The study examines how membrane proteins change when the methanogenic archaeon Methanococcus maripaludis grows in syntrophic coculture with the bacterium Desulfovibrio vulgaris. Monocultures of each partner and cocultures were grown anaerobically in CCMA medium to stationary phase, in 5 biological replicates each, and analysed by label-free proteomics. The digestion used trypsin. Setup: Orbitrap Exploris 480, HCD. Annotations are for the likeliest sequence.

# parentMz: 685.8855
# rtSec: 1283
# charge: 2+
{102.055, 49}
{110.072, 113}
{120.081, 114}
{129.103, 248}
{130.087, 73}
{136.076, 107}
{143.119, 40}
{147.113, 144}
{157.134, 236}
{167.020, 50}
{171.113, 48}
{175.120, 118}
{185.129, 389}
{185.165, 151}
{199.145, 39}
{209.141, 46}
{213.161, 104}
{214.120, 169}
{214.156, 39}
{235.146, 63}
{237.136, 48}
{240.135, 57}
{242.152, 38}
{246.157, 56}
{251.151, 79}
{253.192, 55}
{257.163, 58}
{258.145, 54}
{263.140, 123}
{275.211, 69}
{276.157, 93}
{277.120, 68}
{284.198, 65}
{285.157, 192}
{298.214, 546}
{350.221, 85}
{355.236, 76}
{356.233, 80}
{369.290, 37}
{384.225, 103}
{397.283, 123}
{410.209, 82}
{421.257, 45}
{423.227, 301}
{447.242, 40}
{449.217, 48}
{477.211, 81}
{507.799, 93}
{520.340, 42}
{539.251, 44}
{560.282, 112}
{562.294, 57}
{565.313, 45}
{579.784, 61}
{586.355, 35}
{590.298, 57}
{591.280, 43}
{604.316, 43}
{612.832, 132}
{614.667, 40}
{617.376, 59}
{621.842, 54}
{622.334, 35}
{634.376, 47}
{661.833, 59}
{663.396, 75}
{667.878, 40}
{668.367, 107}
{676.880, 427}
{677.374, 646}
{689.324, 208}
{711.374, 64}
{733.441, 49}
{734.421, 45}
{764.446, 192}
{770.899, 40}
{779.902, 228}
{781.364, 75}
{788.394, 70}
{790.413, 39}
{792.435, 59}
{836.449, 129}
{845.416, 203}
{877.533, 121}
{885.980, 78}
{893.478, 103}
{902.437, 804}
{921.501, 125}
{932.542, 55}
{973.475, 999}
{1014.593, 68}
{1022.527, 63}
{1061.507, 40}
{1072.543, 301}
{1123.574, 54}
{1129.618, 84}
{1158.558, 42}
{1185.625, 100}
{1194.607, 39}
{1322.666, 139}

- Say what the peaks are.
  m/z 147.11: y1 +K
m/z 617.38: y5
m/z 764.45: y6 +F
m/z 877.53: y7 +L
m/z 1014.59: y8 +H
m/z 507.80: y8 2+
m/z 1129.62: y9 +D
m/z 565.31: y9 2+
m/z 242.15: b2 +QL
m/z 612.83: b10 2+
m/z 129.10: y1-H2O
m/z 130.09: y1-NH3
m/z 477.21: b4-NH3
m/z 590.30: b5-NH3
m/z 604.32: b10-NH3 2+
m/z 214.16: a2
m/z 676.88: precursor-H2O 2+
m/z 677.37: precursor-NH3 2+
m/z 110.07: Imm-H
m/z 120.08: Imm-F

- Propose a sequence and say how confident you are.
  QLDHLFNISRK
How sure: almost certain
Alternatives: none found
Apparently also in the isolation window: AILVAGGVEANEAR [z=2] - y1 175.12, b2 185.13, y2 246.16, b3 298.21, b4 397.28, y5 560.28, y6 689.32, y7 788.39, y8 845.42, y9 902.44, y10 973.48, y11 1072.54, y12 1185.63